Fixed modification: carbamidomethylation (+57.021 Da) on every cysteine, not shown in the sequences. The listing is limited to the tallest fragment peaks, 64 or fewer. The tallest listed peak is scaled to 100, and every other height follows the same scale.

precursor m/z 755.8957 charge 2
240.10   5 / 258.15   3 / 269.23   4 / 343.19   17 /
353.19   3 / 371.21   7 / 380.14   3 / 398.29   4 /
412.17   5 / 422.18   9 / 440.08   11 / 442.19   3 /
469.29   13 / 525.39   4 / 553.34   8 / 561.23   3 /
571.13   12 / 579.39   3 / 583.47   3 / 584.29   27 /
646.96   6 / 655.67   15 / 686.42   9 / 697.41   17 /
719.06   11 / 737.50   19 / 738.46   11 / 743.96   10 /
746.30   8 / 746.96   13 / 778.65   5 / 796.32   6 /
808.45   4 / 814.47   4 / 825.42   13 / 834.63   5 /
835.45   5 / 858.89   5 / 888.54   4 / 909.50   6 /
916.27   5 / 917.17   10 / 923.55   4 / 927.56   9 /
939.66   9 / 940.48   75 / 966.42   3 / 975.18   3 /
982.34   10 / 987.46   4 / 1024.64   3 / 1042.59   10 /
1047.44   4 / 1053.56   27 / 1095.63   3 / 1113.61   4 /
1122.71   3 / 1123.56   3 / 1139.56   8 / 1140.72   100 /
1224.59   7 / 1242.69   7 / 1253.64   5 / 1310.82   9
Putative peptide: LSGISIDQIDAENK[Label:13C(6)15N(2)] (0.99)
Source protein: Glutamate synthase, large subunit (gltB, A0A0H3KEH4)
Position in protein: 748-761
Neutral mass: 1509.777 Da
Marked peaks: 240.10 -> b3-18; 258.15 -> b3; 269.23 -> y2; 343.19 -> a4; 353.19 -> b4-18; 371.21 -> b4; 380.14 -> y3-18; 398.29 -> y3; 469.29 -> y4; 553.34 -> b6-18; 571.13 -> y10^2; 584.29 -> y5; 686.42 -> b7; 697.41 -> y6; 746.96 -> precursor-18^2; 808.45 -> y7-17; 814.47 -> b8; 825.42 -> y7; 909.50 -> b9-18; 923.55 -> y8-17; 927.56 -> b9; 940.48 -> y8; 1024.64 -> b10-18; 1042.59 -> b10; 1053.56 -> y9; 1095.63 -> b11-18; 1113.61 -> b11; 1122.71 -> y10-18; 1140.72 -> y10; 1224.59 -> b12-18; 1242.69 -> b12; 1253.64 -> y11; 1310.82 -> y12

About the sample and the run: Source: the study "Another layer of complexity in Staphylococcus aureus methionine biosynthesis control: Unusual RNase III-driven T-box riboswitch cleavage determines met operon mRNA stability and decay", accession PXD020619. This one is from Staphylococcus aureus subsp. aureus str. Newman. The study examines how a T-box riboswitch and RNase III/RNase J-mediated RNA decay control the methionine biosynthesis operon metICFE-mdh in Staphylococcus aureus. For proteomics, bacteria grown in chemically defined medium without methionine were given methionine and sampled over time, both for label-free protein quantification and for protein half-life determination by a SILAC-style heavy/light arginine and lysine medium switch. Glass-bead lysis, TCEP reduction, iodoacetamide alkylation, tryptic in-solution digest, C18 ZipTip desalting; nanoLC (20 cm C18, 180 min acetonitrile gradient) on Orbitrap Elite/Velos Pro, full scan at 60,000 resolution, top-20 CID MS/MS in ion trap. Sample details: strain: Newman; material: cells; medium: chemically defined medium without methionine; treatment: methionine addition after methionine deprivation; dose: 10 mM methionine. The enzyme used for digestion was trypsin. The fragment scans are low resolution (about ±0.5 m/z).